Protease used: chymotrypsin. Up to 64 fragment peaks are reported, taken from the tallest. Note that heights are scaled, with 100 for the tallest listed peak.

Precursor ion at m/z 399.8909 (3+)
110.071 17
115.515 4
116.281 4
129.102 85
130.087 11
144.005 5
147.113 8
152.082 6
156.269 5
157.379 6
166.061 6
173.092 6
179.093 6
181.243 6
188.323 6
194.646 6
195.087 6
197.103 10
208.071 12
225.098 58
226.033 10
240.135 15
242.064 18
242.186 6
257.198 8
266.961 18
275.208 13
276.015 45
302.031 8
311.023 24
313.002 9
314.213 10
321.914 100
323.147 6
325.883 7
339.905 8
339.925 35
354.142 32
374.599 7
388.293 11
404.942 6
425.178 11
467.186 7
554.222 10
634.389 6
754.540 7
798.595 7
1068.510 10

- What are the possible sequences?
  SHEAEQKIKK
Match probability: 99%

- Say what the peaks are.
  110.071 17 immonium H
115.515 4 unassigned
116.281 4 unassigned
129.102 85 y1-H2O
130.087 11 y1-NH3
144.005 5 unassigned
147.113 8 y1
152.082 6 unassigned
156.269 5 unassigned
157.379 6 unassigned
166.061 6 unassigned
173.092 6 unassigned
179.093 6 unassigned
181.243 6 unassigned
188.323 6 unassigned
194.646 6 unassigned
195.087 6 unassigned
197.103 10 a2
208.071 12 unassigned
225.098 58 b2
226.033 10 unassigned
240.135 15 unassigned
242.064 18 unassigned
242.186 6 unassigned
257.198 8 y2-H2O
266.961 18 unassigned
275.208 13 y2
276.015 45 unassigned
302.031 8 unassigned
311.023 24 unassigned
313.002 9 unassigned
314.213 10 y5-NH3++
321.914 100 unassigned
323.147 6 unassigned
325.883 7 unassigned
339.905 8 unassigned
339.925 35 unassigned
354.142 32 b3
374.599 7 unassigned
388.293 11 y3
404.942 6 unassigned
425.178 11 b4
467.186 7 internal HEAE
554.222 10 b5
634.389 6 unassigned
754.540 7 unassigned
798.595 7 unassigned
1068.510 10 unassigned

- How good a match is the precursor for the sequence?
  With a calculated m/z of 399.8911, the error comes to -0.4 ppm.

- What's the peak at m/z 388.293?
  m/z 388.293, ion y3, the last 3 residues (IKK), charge 1+.